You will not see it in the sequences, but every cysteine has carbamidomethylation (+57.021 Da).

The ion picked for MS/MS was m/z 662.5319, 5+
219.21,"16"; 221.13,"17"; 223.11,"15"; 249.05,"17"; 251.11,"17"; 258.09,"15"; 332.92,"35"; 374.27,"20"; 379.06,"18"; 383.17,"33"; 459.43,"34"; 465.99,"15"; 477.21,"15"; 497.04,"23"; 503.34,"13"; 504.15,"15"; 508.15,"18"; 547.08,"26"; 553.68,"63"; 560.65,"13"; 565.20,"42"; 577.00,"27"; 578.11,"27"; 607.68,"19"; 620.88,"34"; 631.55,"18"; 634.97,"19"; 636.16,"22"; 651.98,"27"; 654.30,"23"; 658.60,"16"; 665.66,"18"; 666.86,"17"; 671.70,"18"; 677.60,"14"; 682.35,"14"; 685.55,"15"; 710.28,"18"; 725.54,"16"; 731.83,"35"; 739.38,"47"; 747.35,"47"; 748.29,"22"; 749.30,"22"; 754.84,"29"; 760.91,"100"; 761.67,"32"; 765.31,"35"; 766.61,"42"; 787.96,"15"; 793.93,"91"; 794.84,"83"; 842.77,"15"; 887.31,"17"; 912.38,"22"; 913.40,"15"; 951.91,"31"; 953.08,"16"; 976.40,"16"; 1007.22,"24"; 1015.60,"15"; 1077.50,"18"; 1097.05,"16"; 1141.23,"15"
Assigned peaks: 503.34 (y5); 749.30 (y7 +VM(+15.99)); 976.40 (y9 +NI); 1077.50 (y10 +T); 951.91 (y17++); 634.97 (y17+++); 1015.60 (y18++ +Q); 677.60 (y18+++); 1097.05 (y19++ +Y); 731.83 (y19+++); 760.91 (y20+++ +S); 793.93 (y21+++ +V); 682.35 (b7); 465.99 (b9++ +TF); 258.09 (y2-H2O); 508.15 (b5-H2O); 565.20 (b6-H2O); 765.31 (b8-H2O); 912.38 (b9-H2O); 887.31 (y16++ or b24+++); 913.40 (b9-H2O 13C)
Interpretation: ETGHTGVTFVSYQEGKPIYHTNIVM(+15.99)GIGEK
Probability correct: 0.99
Modifications: oxidation on M25; Calculated monoisotopic mass: 3307.6183 Da; Explained intensity: 35%; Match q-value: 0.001; Source protein: Amidinotransferase family protein (HMPREF0389_00349, D6GRZ3); Protein positions: 174-203; Protein's organism: Filifactor alocis

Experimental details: The sample derives from Filifactor alocis. Sample conditions: material: cells; medium: fastidious anaerobe agar; time: 3 days; extract: tryptic digest (PreOmics iST). Peptides were generated by digestion with trypsin. Setup: Orbitrap Fusion, HCD. Low-resolution MS/MS; allow 0.5 m/z on fragment masses.